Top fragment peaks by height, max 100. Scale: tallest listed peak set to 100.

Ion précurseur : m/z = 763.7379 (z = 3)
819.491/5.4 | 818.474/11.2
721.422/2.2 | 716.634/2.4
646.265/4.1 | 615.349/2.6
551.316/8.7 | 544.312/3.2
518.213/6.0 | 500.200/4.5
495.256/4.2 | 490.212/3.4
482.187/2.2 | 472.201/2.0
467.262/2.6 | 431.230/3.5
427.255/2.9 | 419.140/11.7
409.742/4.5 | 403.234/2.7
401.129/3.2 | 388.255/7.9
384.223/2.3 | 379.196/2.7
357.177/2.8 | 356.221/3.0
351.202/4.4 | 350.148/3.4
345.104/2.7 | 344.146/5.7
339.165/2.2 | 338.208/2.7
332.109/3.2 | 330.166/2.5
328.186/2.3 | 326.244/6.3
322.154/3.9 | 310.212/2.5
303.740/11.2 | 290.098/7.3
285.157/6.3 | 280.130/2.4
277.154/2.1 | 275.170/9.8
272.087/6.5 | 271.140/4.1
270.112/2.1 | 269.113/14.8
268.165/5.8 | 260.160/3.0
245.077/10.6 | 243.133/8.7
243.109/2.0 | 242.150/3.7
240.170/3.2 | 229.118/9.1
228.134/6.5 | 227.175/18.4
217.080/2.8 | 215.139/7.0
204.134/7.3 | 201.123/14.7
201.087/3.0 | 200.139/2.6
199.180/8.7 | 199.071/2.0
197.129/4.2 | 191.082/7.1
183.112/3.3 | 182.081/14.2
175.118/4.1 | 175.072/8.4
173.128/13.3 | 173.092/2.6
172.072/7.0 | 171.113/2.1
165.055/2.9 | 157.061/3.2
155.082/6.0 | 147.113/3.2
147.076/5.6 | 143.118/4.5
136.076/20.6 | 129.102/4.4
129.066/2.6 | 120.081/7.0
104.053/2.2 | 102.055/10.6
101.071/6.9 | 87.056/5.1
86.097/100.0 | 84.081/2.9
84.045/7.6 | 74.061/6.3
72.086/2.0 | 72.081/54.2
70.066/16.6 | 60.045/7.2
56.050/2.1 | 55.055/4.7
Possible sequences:
- SSDEVQVGNLLTVEPGIYLAGK (confidence 99%)
Molecular formula: C101H165N25O35 | Precursor mass error: +0.8 ppm | Bond coverage: 12 of 21 | Precursor neutral mass: 2288.192 Da | Stretches of unproven order: V7-E14, G16-I17
Fragment annotation: 147.113: y1, 74.061: y1²⁺, 204.134: y2, 275.170: y3, 388.255: y4, 551.316: y5, 721.422: y7, 818.474: y8, 409.742: y8²⁺, 175.072: b2, 290.098: b3, 419.140: b4, 518.213: b5, 646.265: b6, 129.102: y1-H2O, 157.061: b2-H2O, 272.087: b3-H2O, 401.129: b4-H2O, 500.200: b5-H2O, 60.045: a1, 147.076: a2, 490.212: a5, 129.066: internal AG, 143.118: internal GI-CO, 155.082: internal PG, 171.113: internal GI, 172.072: internal GN, 173.128: internal TV-CO, 183.112: internal TV-H2O, 197.129: internal LT-H2O, 199.180: internal LL-CO, 200.139: internal VQ-CO, 201.123: internal TV, 215.139: internal LT, 217.080: internal DE-CO, 227.175: internal LL, 228.134: internal VQ, 229.118: internal EV, 242.150: internal LAG, 245.077: internal DE, 268.165: internal PGI, 271.140: internal VGN, 277.154: internal IY, 285.157: internal QVG, 330.166: internal TVE, 332.109: internal SDE, 339.165: internal EVQ-H2O, 344.146: internal DEV, 357.177: internal EVQ, 384.223: internal VQVG, 431.230: internal PGIY, 472.201: internal DEVQ, 544.312: internal PGIYL, 615.349: internal PGIYLA, 70.066: imm(P), 72.081: imm(V), 84.045: imm(E-H2O), 84.081: imm(K-NH3), 86.097: imm(L/I), 87.056: imm(N), 101.071: imm(Q), 102.055: imm(E), 136.076: imm(Y)

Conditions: Biological source: Fructobacillus tropaeoli. The sample: strain: CRL 2034; material: cell-free extract; medium: MRSf; time: 24 h growth; extract: size-exclusion chromatography selenium peak fraction, trypsin digest. Protease used: trypsin. The measurements used Q Exactive HF as the mass spectrometer and HCD for fragmentation.